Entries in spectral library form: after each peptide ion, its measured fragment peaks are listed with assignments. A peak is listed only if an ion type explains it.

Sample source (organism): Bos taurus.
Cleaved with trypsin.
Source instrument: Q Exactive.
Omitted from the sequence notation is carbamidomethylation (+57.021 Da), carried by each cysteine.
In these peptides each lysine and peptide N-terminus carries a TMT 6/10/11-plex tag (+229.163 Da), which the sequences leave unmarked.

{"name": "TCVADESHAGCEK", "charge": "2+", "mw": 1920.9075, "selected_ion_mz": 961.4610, "peaks": [[110.071, 16.5, "immonium H"], [230.170, 100.0, "cleaved tag"], [303.225, 14.4, "a1"], [331.219, 32.0, "b1"], [376.275, 35.7, "y1"], [491.250, 24.0, "b2"], [590.319, 25.3, "b3"], [661.347, 16.6, "b4"], [722.372, 48.3, "y4"], [776.377, 53.9, "b5"], [793.404, 22.2, "y5"], [905.427, 16.8, "b6"], [930.461, 24.3, "y6"], [952.455, 23.4, "prec-H2O++"], [992.457, 23.4, "b7"], [1017.512, 17.1, "y7"], [1101.512, 13.4, "a8"], [1129.514, 17.7, "b8"], [1146.543, 23.4, "y8"], [1200.535, 15.7, "b9"], [1332.588, 22.1, "y10"]]}
Confidence in the match: confident, 99%

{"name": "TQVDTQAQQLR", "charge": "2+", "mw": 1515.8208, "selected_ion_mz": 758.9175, "peaks": [[101.071, 19.4, "immonium Q"], [112.087, 8.4, "immonium R-NH3"], [158.092, 16.0, "y1-NH3"], [175.119, 59.2, "y1"], [200.104, 6.9, "int(QA)"], [230.114, 7.6, "int(TQ)"], [230.170, 100.0, "cleaved tag"], [257.125, 5.8, "int(QQ)"], [271.177, 6.5, "y2-NH3"], [288.202, 5.8, "y2"], [303.222, 16.4, "a1"], [328.162, 8.1, "int(QAQ)"], [331.217, 28.1, "b1"], [399.233, 4.1, "y3-NH3"], [431.284, 4.7, "a2"], [459.276, 26.7, "b2"], [530.351, 4.2, "a3"], [558.348, 12.4, "b3"], [615.351, 9.3, "y5"], [673.372, 48.4, "b4"], [743.412, 4.4, "y6"], [749.912, 12.2, "prec-H2O++"], [750.405, 26.2, "prec-NH3++"], [774.415, 9.6, "b5"], [844.464, 60.3, "y7"], [884.462, 4.7, "b6-H2O"], [902.484, 18.2, "b6"], [959.494, 18.6, "y8"], [973.523, 15.2, "b7"], [1058.560, 17.6, "y9"], [1101.582, 13.2, "b8"], [1169.599, 5.2, "y10-NH3"], [1186.606, 16.9, "y10"]]}
Confidence in the match: confident, 99%

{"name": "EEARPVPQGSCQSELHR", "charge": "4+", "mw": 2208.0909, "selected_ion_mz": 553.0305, "peaks": [[101.071, 22.4, "immonium Q"], [102.055, 13.6, "immonium E"], [110.071, 85.9, "immonium H"], [112.087, 8.3, "immonium R-NH3"], [133.043, 53.8, "immonium C(cam)"], [158.092, 9.3, "y1-NH3"], [175.119, 77.2, "y1"], [213.135, 12.7, "y3++"], [226.118, 11.3, "int(PQ)"], [230.170, 80.5, "cleaved tag"], [295.153, 12.5, "y2-NH3"], [312.177, 25.3, "y2"], [376.687, 9.1, "y6-NH3++"], [425.261, 43.2, "y3"], [456.261, 100.0, "b6++"], [456.706, 11.0, "y7-NH3++"], [488.257, 18.4, "b2"], [568.817, 37.5, "b8++"], [597.326, 60.1, "b9++"], [631.840, 27.6, "b10-H2O++"], [640.846, 52.9, "b10++"], [641.339, 93.1, "y5"], [698.367, 12.2, "b4-NH3"], [720.852, 10.5, "b11++"], [721.360, 12.3, "b11++ 13C"], [752.369, 34.7, "y6-NH3"], [769.394, 14.4, "y6"], [1073.473, 9.2, "y9"]]}
Confidence in the match: confident, 99%

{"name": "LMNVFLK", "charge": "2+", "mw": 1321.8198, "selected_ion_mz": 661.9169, "peaks": [[120.081, 45.2, "immonium F"], [230.170, 100.0, "cleaved tag"], [315.260, 11.5, "a1"], [343.254, 22.4, "b1"], [345.160, 3.0, "int(MNV)"], [376.276, 49.0, "y1"], [474.292, 7.9, "b2"], [489.362, 12.5, "y2"], [588.339, 14.4, "b3"], [636.430, 10.9, "y3"], [653.406, 4.3, "prec-NH3++"], [659.410, 5.2, "a4"], [687.405, 10.3, "b4"], [735.496, 4.3, "y4"], [834.478, 8.3, "b5"], [849.538, 4.6, "y5"], [947.558, 5.8, "b6"], [980.580, 8.8, "y6"]]}
Confidence in the match: confident, 99%

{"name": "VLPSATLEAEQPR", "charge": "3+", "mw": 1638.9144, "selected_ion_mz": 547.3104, "peaks": [[101.071, 15.9, "immonium Q"], [102.055, 17.0, "immonium E"], [158.092, 12.3, "y1-NH3"], [175.119, 43.2, "y1"], [230.170, 100.0, "cleaved tag"], [255.145, 31.1, "y2-NH3"], [272.171, 32.2, "y2"], [301.244, 14.1, "a1"], [329.239, 43.0, "b1"], [400.227, 13.8, "y3"], [442.323, 69.5, "b2"], [529.272, 15.5, "y4"], [600.309, 50.2, "y5"], [608.402, 14.8, "b4-H2O"], [626.408, 19.2, "b4"], [697.448, 20.8, "b5"], [711.347, 9.2, "y6-H2O"], [729.351, 45.6, "y6"], [780.478, 27.8, "b6-H2O"], [798.491, 20.3, "b6"], [842.442, 14.0, "y7"]]}
Confidence in the match: confident, 99%